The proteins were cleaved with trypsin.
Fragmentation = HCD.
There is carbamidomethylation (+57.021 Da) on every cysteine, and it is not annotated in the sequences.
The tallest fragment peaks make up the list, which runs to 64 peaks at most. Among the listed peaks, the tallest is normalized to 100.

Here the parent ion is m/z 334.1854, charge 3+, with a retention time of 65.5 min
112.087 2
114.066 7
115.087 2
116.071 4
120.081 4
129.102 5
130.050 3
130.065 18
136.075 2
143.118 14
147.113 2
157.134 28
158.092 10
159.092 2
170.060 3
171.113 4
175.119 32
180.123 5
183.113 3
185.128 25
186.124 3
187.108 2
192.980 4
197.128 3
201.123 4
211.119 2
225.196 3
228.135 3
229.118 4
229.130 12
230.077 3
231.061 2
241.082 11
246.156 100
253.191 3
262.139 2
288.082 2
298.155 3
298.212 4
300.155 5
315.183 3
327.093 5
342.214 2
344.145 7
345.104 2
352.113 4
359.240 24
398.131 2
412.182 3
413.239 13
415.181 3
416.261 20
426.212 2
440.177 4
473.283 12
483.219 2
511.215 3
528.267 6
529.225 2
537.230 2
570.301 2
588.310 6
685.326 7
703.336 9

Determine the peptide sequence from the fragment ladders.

The precursor at m/z 334.1854 with charge 3+ has a neutral mass of 999.534 Da.

From a start of water plus a proton (19.018), the y ions read from the C-terminal end:
y1 175.119: +156.101 = R
y2 246.156: +71.037 = A
y3 359.240: +113.084 = L/I
y4 416.261: +57.021 = G
y5 473.283: +57.022 = G
y6 588.310: +115.027 = a mass that would fit D
y7 703.336: +115.026 = D
MH+ - last y ion: 297.21 = a gap that this step does not resolve

b series read N-terminus first; origin at a proton (1.007):
b2 185.128: +184.121 = maybe A + L/I; order not shown
b3 298.212: +113.084 = L/I
b4 413.239: +115.027 = D
b5 528.267: +115.028 = a mass that would fit D

Together the steps give (184.121 Da)LD(115.028 Da)GGLAR, with each open stretch written as its mass. L = Leu or Ile.

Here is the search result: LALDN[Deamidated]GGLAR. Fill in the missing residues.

184.121: LA, 184.121 by calculation
115.028: N[Deamidated], 115.027 by calculation
Total: 999.535 Da calculated, 999.534 Da from the precursor.

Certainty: 0.99
Interpreted peaks:
immonium R-NH3 112.087
internal GL-CO 143.118
a2 157.134
y1-NH3 158.092
internal GL 171.113
y1 175.119
y3²⁺ 180.123
b2 185.128
internal LD-CO 201.123
internal GGL 228.135
internal LD 229.118
y2-NH3 229.130
internal N[Deamidated]GG 230.077
internal DN[Deamidated] 231.061
y2 246.156
internal DN[Deamidated]G 288.082
b3 298.212
internal ALD 300.155
y3-NH3 342.214
internal LDN[Deamidated] 344.145
internal DN[Deamidated]GG 345.104
y3 359.240
b4 413.239
internal ALDN[Deamidated] 415.181
y4 416.261
y5 473.283
b5 528.267
y6 588.310
y7-H2O 685.326
y7 703.336